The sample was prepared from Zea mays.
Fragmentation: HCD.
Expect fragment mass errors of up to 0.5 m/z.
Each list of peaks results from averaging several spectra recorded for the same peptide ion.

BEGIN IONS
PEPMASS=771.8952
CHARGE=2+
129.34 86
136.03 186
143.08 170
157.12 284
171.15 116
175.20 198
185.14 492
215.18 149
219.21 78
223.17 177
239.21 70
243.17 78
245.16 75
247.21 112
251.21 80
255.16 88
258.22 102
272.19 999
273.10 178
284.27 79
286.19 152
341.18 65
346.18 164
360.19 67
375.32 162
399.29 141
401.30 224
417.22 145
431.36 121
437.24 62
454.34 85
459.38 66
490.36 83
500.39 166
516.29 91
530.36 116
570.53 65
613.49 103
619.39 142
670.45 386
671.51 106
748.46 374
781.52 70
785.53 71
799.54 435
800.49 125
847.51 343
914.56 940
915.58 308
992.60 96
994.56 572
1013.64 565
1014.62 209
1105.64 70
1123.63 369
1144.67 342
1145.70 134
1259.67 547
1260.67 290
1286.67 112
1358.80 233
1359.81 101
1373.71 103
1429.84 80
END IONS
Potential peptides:
1. IAVDMVN(+0.98)EGLVEPR - 0.99
Molecular formula: C66H111N17O23S | Calculated monoisotopic mass: 1541.7759 Da | Protein match: Pyruvate, phosphate dikinase 1, chloroplastic (PPDK1, P11155) | Residues: 423-436 | Taxon: Zea mays | Order not shown by the fragments: none
Matched peaks: y1 +R 175.20 | y2 +P 272.19 | y3 +E 401.30 | y4 +V 500.39 | y5 +L 613.49 | y6 +G 670.45 | y7 +E 799.54 | y8 +N(+0.98) 914.56 | y9 +V 1013.64 | y10 +M 1144.67 | y11 +D 1259.67 | y12 +V 1358.80 | y13 +A 1429.84 | b2 +IA 185.14 | b3 +V 284.27 | b4 +D 399.29 | b5 +M 530.36 | y2-17 255.16 | y7-18 781.52 | y1-18 or a2 157.12 | y6 M+1 671.51 | y7 M+1 800.49 | y8 M+1 915.58 | y9 M+1 1014.62 | y10 M+1 1145.70 | y11 M+1 1260.67 | y12 M+1 1359.81